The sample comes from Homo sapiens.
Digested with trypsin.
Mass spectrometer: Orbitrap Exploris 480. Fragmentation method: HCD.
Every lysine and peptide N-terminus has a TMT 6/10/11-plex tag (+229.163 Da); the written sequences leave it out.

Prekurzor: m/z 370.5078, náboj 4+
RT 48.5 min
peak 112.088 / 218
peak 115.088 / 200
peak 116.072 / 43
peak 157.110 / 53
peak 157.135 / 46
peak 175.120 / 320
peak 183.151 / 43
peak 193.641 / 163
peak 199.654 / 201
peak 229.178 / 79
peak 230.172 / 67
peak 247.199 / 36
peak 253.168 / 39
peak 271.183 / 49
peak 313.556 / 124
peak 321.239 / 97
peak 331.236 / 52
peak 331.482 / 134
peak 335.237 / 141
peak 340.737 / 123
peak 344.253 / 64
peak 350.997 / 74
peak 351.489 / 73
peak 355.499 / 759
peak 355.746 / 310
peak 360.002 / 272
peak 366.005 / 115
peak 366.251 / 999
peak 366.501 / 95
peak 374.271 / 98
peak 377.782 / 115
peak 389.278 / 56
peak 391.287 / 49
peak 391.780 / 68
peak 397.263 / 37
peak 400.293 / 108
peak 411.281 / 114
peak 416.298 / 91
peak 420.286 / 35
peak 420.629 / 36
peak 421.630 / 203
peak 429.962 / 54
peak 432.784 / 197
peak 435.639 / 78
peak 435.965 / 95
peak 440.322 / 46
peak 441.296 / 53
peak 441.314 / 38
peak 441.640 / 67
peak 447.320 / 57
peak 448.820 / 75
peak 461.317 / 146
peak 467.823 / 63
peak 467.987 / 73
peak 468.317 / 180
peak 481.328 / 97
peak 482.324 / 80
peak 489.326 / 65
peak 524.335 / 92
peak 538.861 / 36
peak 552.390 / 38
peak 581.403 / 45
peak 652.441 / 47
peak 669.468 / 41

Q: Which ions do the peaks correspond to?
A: {"Imm-R-NH3": 112.088, "y1-H2O": 157.110, "y1": 175.120, "b1 2+": 193.641, "whole tag": 230.172, "y4 2+": 271.183, "b6 3+": 313.556, "b4 2+": 335.237, "p-H2O 4+": 366.005, "p-NH3 4+": 366.251, "p-NH3 4+ 13C": 366.501, "b5 2+": 391.780, "y6-NH3 2+": 397.263, "y7-NH3 2+": 432.784, "b9 3+": 435.639, "y7 2+": 441.296, "b6-NH3 2+": 461.317, "b2-NH3": 468.317, "y8-NH3 2+": 489.326, "y4-NH3": 524.335, "y9-NH3 2+": 538.861, "b3-NH3": 581.403, "b4-NH3": 652.441, "b4": 669.468}

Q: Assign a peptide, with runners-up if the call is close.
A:
#1 RVIAIRPIRR 95%

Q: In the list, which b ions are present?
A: b1, b4, b5, b6 and b9.

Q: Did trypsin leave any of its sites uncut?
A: Yes; the enzyme missed 2, after R1 and R9.

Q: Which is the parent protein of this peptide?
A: Lon protease homolog 2, peroxisomal (LONP2, Q86WA8), residues 241 to 250.